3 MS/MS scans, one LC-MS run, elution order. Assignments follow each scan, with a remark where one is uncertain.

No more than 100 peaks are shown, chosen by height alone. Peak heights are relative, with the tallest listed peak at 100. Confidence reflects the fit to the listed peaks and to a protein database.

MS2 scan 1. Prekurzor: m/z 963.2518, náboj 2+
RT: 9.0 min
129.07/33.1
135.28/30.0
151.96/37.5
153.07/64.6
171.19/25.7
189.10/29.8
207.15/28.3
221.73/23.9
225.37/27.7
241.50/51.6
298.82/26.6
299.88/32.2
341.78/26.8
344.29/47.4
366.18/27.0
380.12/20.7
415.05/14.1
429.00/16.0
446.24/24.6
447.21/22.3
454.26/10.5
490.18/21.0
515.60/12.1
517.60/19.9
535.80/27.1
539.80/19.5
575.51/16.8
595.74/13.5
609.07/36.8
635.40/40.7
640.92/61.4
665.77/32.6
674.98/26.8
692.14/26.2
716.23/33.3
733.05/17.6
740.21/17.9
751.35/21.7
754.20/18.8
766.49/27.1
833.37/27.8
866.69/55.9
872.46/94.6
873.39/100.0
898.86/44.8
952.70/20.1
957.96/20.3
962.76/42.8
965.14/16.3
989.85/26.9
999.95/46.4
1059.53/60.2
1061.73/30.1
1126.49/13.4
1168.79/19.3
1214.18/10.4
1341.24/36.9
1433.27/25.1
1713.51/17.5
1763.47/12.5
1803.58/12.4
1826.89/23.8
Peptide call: none found
Precursor neutral mass: 1924.489 Da

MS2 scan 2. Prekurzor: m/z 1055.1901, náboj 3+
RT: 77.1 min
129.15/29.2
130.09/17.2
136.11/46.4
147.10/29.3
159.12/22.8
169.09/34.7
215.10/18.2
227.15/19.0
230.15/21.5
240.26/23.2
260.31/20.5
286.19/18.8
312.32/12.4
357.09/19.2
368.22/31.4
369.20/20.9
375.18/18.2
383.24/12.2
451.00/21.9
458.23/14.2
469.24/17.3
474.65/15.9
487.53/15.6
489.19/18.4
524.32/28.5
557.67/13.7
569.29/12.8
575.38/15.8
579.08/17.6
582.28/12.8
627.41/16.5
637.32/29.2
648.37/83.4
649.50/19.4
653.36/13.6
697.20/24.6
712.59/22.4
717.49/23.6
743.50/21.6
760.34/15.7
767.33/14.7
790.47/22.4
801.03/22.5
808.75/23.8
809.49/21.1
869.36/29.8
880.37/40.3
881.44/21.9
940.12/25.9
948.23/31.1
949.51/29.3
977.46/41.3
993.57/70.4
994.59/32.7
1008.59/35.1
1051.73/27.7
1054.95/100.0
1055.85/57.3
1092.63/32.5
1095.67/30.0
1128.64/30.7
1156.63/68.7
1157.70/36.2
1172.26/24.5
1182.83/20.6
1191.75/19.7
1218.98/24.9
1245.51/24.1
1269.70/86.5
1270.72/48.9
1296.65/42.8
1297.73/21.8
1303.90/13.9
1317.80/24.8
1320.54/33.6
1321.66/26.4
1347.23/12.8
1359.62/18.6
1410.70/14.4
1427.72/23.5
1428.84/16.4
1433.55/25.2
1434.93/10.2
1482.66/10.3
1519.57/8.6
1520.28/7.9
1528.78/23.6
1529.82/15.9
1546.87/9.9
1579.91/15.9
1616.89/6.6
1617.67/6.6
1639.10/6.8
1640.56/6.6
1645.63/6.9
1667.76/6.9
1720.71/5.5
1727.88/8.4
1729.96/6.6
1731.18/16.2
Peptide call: none found
Precursor neutral mass: 3162.548 Da

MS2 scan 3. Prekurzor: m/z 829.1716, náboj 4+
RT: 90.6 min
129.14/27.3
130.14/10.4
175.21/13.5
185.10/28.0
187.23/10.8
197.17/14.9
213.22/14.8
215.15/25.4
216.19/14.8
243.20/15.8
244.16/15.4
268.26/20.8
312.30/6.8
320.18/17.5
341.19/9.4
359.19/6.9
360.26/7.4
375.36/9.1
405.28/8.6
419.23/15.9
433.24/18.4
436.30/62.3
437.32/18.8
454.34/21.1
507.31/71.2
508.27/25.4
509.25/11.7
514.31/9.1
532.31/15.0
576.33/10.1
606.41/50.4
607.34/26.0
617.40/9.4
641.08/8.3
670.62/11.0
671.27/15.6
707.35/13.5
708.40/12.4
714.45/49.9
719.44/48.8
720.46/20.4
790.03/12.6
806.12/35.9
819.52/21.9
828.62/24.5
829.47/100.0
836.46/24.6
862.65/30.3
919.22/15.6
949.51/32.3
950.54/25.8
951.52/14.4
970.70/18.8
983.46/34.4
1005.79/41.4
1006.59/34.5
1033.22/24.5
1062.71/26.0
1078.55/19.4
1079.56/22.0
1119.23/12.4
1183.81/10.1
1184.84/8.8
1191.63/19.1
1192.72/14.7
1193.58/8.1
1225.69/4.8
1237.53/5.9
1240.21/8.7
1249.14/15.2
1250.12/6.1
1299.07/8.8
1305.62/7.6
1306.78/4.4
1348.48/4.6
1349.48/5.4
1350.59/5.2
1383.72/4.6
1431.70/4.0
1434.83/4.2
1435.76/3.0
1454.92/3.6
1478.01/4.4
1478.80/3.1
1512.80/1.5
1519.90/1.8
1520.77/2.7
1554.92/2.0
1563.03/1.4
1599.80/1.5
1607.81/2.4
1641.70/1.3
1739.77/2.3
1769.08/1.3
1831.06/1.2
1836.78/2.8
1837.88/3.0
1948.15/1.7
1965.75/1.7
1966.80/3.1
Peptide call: no confident match
Precursor neutral mass: 3312.657 Da

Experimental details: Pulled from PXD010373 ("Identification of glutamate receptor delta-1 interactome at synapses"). The material is from Mus musculus. Sample conditions: strain: Swiss; material: brain synaptic membrane fraction; time: postnatal day 15; extract: immunoprecipitation, on-bead tryptic digest. Proteins were cut into peptides with trypsin. Measured on Orbitrap Fusion Lumos (HCD). Fragment tolerance: 0.5 m/z.